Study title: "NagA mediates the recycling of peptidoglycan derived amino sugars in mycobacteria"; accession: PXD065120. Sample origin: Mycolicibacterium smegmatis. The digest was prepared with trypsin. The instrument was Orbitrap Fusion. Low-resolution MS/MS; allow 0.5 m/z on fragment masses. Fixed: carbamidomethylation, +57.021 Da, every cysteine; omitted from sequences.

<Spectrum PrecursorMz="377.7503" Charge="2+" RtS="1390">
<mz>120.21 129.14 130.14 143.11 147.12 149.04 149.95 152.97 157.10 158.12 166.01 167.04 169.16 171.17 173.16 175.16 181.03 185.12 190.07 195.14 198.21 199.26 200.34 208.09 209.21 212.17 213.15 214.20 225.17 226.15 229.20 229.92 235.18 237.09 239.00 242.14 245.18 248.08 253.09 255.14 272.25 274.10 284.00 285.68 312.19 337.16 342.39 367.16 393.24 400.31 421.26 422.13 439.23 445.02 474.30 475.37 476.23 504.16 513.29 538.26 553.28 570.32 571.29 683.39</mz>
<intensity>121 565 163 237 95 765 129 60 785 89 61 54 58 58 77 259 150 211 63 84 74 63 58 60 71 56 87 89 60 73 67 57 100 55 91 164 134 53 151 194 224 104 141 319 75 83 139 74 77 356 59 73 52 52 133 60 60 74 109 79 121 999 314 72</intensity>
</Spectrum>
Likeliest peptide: ALGLKPR
Assignment confidence: near certain
Competing matches: none
PTMs: none
Precursor mass error: -0.1 ppm
Explained intensity: 45%
Protein: Acetyl-CoA acetyltransferase FadA5 (fadA5, I7FTS0)
Protein positions: 261-267
Organism: Mycolicibacterium smegmatis
Residues whose order the peaks leave open: none
Peak labels: y5 (570.32); a2 (157.10); y3 (400.31); y5^2+ (285.68); y5 isotope (571.29); y1 (175.16); y2 (272.25); b2 (185.12); y2-17 (255.14); b3 (242.14); y6^2+ (342.39); y4 (513.29); a3 (214.20); b4-18 (337.16); y6 (683.39)